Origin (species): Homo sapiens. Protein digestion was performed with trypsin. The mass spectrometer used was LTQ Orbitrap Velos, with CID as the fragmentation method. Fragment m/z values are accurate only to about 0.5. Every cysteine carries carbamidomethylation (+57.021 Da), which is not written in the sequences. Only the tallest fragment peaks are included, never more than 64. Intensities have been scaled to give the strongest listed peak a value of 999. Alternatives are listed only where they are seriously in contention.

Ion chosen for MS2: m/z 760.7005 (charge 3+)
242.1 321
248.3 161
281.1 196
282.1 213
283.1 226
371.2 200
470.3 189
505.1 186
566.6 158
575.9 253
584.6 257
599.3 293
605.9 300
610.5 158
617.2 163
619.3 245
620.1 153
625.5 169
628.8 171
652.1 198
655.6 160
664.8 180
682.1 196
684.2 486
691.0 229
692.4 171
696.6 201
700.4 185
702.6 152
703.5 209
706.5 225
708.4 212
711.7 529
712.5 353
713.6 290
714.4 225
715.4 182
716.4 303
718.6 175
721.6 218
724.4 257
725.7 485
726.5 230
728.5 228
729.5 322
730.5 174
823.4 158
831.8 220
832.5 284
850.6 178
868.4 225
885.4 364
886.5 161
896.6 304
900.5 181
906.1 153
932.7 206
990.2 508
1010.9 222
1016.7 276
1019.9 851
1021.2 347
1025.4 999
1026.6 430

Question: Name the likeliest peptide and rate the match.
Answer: TEADAEK(+8)TFEEK(+8)QGTEIDGR(+10) [0.99]

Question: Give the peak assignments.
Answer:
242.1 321 y2
248.3 161 ?
281.1 196 ?
282.1 213 ?
283.1 226 ?
371.2 200 ?
470.3 189 y4
505.1 186 ?
566.6 158 ?
575.9 253 y10^2
584.6 257 ?
599.3 293 y5
605.9 300 ?
610.5 158 ?
617.2 163 b6
619.3 245 ?
620.1 153 ?
625.5 169 ?
628.8 171 ?
652.1 198 ?
655.6 160 ?
664.8 180 ?
682.1 196 ?
684.2 486 y18^3
691.0 229 ?
692.4 171 ?
696.6 201 ?
700.4 185 y6
702.6 152 ?
703.5 209 ?
706.5 225 ?
708.4 212 ?
711.7 529 ?
712.5 353 ?
713.6 290 ?
714.4 225 ?
715.4 182 ?
716.4 303 ?
718.6 175 ?
721.6 218 ?
724.4 257 ?
725.7 485 ?
726.5 230 ?
728.5 228 ?
729.5 322 ?
730.5 174 ?
823.4 158 ?
831.8 220 ?
832.5 284 y14^2 or b15-H2O^2
850.6 178 ?
868.4 225 y8-NH3
885.4 364 y8
886.5 161 y8 13C
896.6 304 ?
900.5 181 ?
906.1 153 b16^2
932.7 206 y16^2
990.2 508 y17^2
1010.9 222 ?
1016.7 276 ?
1019.9 851 b18^2
1021.2 347 ?
1025.4 999 y18^2
1026.6 430 ?

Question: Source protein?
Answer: Nucleolin (NCL, P19338), residues 438 to 457.

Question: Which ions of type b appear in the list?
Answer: b6, b16 and b18.

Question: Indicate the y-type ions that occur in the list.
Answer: y2, y4, y5, y6, y8, y10, y16, y17 and y18.